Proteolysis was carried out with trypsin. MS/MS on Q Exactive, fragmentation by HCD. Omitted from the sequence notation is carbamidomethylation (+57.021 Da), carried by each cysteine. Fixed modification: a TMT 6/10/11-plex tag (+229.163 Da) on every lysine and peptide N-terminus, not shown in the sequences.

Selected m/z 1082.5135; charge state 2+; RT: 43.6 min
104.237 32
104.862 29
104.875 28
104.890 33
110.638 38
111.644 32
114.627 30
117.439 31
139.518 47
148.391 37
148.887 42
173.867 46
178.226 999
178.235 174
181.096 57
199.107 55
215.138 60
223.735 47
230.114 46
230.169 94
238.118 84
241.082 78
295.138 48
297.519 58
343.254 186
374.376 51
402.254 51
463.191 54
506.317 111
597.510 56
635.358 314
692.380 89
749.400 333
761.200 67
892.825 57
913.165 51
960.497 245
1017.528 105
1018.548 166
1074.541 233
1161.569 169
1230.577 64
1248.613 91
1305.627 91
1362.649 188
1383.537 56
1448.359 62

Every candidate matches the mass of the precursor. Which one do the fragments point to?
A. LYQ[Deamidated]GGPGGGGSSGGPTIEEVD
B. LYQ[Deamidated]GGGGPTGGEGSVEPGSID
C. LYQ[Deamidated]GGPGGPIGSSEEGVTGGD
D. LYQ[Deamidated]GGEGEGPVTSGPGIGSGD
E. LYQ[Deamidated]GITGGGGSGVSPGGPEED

It is A, LYQ[Deamidated]GGPGGGGSSGGPTIEEVD.

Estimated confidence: confident
Peak annotations: int(PT-H2O) = 181.10, int(PT) = 199.11, int(TI) = 215.14, tag ion = 230.17, b1 = 343.25, b2 = 506.32, b3 = 635.36, b4 = 692.38, b5 = 749.40, b8 = 960.50, b9 = 1017.53, b10 = 1074.54, b11 = 1161.57, b12 = 1248.61, b13 = 1305.63, b14 = 1362.65